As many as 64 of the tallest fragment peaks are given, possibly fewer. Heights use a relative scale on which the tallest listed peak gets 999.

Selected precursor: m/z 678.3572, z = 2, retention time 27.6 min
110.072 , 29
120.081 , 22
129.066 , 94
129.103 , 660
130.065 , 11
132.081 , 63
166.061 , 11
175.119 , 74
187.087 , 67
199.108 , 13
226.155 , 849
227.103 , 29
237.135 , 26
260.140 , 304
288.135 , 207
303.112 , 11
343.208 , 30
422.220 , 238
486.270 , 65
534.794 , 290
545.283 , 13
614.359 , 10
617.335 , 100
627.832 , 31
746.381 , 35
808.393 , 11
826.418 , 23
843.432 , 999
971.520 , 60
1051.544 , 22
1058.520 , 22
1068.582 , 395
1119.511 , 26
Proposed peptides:
1. TWPKPEGATNVR: confident
Mass error: +0.4 ppm | Intensity explained: 78% | Cleavages seen: 7 of 11 | Organism: Paracoccus denitrificans | Precursor neutral mass: 1354.700 Da | Stretches of unproven order: G7-V11
Peak annotations: int. GA (129.066), y1 (175.119), int. PE-CO (199.108), int. PK (226.155), int. PE (227.103), a2 (260.140), b2 (288.135), y8^2+ (422.220), y9^2+ (486.270), y10^2+ (534.794), y6 (617.335), y11^2+ (627.832), y7 (746.381), y8 (843.432), y9 (971.520), y10 (1068.582)

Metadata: Material from Paracoccus denitrificans PD1222 was analysed. The study asks how marine Proteobacteria assimilate glyoxylate derived from glycolate, and proposes the β-hydroxyaspartate cycle. The proteome of Paracoccus denitrificans grown on glycolate was compared with growth on succinate, with four replicate cultures per carbon source. Sample details: strain: PD1222; material: cells; time: mid-exponential phase; extract: SDS lysate, tryptic peptides (SP3). Enzyme: trypsin. Tandem mass spectra were obtained on Q Exactive.